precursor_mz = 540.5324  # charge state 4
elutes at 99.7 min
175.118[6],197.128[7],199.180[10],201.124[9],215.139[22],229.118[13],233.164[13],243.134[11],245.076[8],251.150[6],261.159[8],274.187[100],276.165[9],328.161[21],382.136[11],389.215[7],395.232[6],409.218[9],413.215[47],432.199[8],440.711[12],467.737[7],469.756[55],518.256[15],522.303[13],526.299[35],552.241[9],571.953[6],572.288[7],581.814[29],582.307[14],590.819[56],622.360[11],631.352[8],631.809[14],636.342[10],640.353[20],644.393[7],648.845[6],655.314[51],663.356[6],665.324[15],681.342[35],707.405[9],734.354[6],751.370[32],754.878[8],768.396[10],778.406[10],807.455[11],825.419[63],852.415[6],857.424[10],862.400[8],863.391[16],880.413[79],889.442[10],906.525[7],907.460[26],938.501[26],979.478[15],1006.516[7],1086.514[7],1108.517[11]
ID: GTLHLNDEVEIIGIHEDVR (confident, 99%)
Modified residues: none | Elemental formula: C93H151N27O32 | Error: -0.6 ppm | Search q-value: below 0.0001
Peaks accounted for:
ion	m/z
y1	175.118
int. TL-H2O	197.128
int. EV-CO	201.124
int. TL	215.139
int. EV	229.118
int. EI	243.134
int. DE	245.076
int. LH	251.150
y2	274.187
y5²⁺	328.161
int. HED	382.136
y3	389.215
b4	409.218
y7²⁺	413.215
b8-NH3²⁺	432.199
b8²⁺	440.711
y8²⁺	469.756
y4	518.256
b5	522.303
y9²⁺	526.299
y10-H2O²⁺	581.814
y10-NH3²⁺	582.307
y10²⁺	590.819
y11-H2O²⁺	631.352
b6	636.342
y11²⁺	640.353
y5	655.314
b7	751.370
y6	768.396
y7	825.419
a8	852.415
b8-H2O	862.400
b8-NH3	863.391
b8	880.413
y8	938.501
b9	979.478
b10	1108.517

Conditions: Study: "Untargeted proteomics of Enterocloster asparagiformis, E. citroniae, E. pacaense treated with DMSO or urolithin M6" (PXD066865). Conditions of this sample: material: cell lysate; treatment: vehicle (DMSO); time: 4 h. Digestion protease: trypsin. Note that the instrument was Orbitrap Fusion.